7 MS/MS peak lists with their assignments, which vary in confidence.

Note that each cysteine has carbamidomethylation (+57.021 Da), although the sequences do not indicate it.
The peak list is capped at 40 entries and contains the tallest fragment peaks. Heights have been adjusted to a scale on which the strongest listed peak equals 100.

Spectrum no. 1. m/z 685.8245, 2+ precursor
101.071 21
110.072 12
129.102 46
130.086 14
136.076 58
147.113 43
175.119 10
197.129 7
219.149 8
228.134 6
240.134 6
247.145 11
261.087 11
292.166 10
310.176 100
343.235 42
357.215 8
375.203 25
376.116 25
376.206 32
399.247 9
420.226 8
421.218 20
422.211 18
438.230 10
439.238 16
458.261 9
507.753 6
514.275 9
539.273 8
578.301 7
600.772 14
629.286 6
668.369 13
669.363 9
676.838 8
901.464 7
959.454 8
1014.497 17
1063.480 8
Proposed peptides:
- LGHGEEELETEK, 85%
Mods: none | Theoretical neutral mass: 1369.6361 Da | Matched intensity: 21% | Source protein: RNA helicase aquarius (AQR, O60306) | Position in protein: 879-890 | Precursor neutral mass: 1369.634 Da
Peak assignments:
110.072,imm H
129.102,y1-H2O
130.086,y1-NH3
147.113,y1
600.772,y10^2
629.286,y11^2
1063.480,y9

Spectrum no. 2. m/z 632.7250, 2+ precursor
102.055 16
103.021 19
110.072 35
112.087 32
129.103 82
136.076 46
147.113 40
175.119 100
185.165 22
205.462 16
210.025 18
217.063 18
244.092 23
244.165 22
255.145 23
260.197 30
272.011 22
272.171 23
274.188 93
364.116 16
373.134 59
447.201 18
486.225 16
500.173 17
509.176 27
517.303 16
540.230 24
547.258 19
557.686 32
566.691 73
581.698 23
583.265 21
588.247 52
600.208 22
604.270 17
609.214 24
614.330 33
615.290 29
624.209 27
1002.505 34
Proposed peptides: unidentified
Precursor neutral mass: 1263.435 Da

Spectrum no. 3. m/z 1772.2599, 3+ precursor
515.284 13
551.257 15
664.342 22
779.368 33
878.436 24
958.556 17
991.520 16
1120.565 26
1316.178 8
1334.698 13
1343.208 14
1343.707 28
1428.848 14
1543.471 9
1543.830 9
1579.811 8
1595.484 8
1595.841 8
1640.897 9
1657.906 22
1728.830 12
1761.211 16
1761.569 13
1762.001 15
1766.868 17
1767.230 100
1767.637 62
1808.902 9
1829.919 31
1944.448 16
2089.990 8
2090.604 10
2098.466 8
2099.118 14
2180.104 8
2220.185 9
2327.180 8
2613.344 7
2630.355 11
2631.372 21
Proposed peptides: unknown
Precursor neutral mass: 5313.758 Da

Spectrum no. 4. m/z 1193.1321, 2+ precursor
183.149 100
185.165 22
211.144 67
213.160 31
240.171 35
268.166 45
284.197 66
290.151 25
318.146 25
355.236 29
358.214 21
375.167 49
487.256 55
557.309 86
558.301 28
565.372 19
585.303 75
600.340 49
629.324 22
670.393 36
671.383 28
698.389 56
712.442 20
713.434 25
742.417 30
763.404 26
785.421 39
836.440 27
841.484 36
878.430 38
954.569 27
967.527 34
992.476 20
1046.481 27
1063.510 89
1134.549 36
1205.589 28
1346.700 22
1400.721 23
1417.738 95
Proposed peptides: no peptide assigned
Precursor neutral mass: 2384.250 Da

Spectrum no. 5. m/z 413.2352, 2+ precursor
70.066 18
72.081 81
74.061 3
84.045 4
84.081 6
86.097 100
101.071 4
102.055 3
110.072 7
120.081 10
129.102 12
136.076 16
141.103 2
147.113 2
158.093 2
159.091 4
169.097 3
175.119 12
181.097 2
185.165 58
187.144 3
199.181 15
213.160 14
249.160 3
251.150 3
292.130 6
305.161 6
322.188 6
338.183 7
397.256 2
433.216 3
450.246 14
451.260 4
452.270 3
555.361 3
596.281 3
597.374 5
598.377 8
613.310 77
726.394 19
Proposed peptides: unidentified
Precursor neutral mass: 824.456 Da

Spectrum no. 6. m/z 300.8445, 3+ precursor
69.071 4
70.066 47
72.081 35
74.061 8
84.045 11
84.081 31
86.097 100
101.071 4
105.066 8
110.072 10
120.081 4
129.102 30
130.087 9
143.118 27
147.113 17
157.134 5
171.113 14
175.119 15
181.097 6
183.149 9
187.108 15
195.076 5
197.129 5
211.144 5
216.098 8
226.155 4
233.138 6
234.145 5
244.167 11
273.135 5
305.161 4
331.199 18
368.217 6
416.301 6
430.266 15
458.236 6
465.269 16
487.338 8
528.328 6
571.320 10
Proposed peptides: none found
Precursor neutral mass: 899.512 Da

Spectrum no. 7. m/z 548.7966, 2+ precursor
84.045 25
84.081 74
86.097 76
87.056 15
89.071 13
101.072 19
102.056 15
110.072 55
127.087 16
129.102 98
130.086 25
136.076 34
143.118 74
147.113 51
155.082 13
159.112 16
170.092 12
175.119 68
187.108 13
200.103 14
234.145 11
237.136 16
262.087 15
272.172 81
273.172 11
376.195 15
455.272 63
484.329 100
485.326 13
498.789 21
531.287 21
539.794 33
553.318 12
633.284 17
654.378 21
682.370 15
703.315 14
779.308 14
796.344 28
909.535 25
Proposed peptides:
- QSNLTQHLR, 50%
- SRGSTNLFSK, 10%
Precursor neutral mass: 1095.579 Da
Peak assignments (first sequence):
84.045,imm Q-NH3
86.097,imm L/I
87.056,imm N
101.072,a1
110.072,imm H
175.119,y1
539.794,precursor-H2O^2
553.318,y4
654.378,y5

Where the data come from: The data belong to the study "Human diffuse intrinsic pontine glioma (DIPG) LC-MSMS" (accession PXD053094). Taxonomy: Homo sapiens. The study examines how H3.3K27M oncohistones drive CREB5/ID1 expression to sustain stem-like states in diffuse intrinsic pontine glioma cells, and how CREB5 cooperates with BRG1. Flag-tag immunoprecipitation coupled with mass spectrometry was used to identify interaction partners of a Flag-tagged bait, compared with an empty-vector control. Whole-cell lysates of DIPG cells immunoprecipitated with anti-Flag affinity gel, eluates run on SDS-PAGE, Coomassie-stained bands excised, in-gel digested and analysed by LC-MS/MS on a Q Exactive HF; database search against human UniProt at 1% FDR. The sample: material: anti-Flag immunoprecipitate from whole-cell lysate; extract: Flag affinity pull-down, SDS-PAGE gel bands. Proteins were proteolysed with trypsin. How were the spectra acquired? On Q Exactive HF, using HCD.